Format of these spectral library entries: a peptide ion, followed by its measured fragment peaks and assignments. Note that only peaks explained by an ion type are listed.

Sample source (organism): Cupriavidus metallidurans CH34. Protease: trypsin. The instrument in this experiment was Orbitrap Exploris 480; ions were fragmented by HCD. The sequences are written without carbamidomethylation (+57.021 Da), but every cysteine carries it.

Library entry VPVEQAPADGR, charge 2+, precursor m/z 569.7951
- 169.134 (96) = a2;
- 197.128 (75) = b2;
- 232.140 (86) = y2;
- 296.198 (11) = b3;
- 326.171 (27) = internal PVE;
- 515.259 (55) = y5;
- 520.263 (22) = y10 2+;
- 586.294 (31) = y6;
- 697.330 (17) = y7-NH3;
- 714.357 (42) = y7;
- 843.400 (100) = y8;
- 942.456 (62) = y9
Conf.: 99%